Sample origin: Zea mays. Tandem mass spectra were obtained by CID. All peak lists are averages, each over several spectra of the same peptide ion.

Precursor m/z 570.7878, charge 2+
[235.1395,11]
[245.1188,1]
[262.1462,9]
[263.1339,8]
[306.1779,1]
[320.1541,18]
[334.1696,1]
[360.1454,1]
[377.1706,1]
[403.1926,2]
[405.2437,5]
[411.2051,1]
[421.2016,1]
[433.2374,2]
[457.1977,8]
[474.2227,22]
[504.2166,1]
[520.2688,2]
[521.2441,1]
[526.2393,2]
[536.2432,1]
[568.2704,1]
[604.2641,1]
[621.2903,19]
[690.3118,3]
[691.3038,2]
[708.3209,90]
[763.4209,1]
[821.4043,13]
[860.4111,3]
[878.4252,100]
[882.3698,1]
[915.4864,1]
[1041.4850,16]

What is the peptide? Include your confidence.
1) VYGISFPDSR: confident, 99%

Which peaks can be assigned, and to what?
a2 235.1395, y2 262.1462, b2 263.1339, b3 320.1541, internal-YGI 334.1696, y3-NH3 360.1454, y3 377.1706, a4 405.2437, y7 2+ 411.2051, internal-YGIS 421.2016, b4 433.2374, y4-NH3 457.1977, y4 474.2227, b5 520.2688, y9 2+ 521.2441, y5-NH3 604.2641, y5 621.2903, y6-H2O 690.3118, y6-H2O isotope 691.3038, y6 708.3209, y7 821.4043, y8-H2O 860.4111, y8 878.4252, y9 1041.4850

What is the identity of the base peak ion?
Peak m/z 878.4252 -> y8: the last 8 residues (GISFPDSR), charge 1+.